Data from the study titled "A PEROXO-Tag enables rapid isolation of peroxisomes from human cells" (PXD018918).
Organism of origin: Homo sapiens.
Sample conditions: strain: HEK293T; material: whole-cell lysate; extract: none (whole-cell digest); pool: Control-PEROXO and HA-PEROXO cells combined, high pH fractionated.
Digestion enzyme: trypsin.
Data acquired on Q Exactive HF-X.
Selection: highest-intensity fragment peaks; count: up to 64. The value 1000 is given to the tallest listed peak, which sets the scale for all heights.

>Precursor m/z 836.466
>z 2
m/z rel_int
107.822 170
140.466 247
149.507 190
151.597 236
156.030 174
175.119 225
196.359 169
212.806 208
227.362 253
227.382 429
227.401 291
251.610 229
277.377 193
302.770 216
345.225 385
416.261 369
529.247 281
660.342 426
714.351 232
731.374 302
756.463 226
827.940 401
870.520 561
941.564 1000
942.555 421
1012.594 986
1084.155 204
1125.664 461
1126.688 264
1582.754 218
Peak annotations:
| m/z | ion |
|---|---|
| 175.12 | y1 |
| 345.23 | y3 |
| 416.26 | y4 |
| 756.46 | y7 |
| 870.52 | y8 |
| 941.56 | y9 |
| 1012.59 | y10 |
| 1125.66 | y11 |
| 660.34 | b6 |
| 731.37 | b7 |
| 529.25 | b5-18 |
| 714.35 | b7-17 |
| 827.94 | parent-17^2+ |
Peptide call: NTMSLLAANNLLAGLR - 99%
PTMs: none | Chemical formula: C71H126N22O22S | Calculated mass: 1670.9138 Da | Matched intensity: 59% | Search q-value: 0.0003 | Protein: Glyoxylate reductase/hydroxypyruvate reductase (GRHPR, Q9UBQ7) | Protein positions: 303-318 | Species: Homo sapiens | Measured neutral mass: 1670.917 Da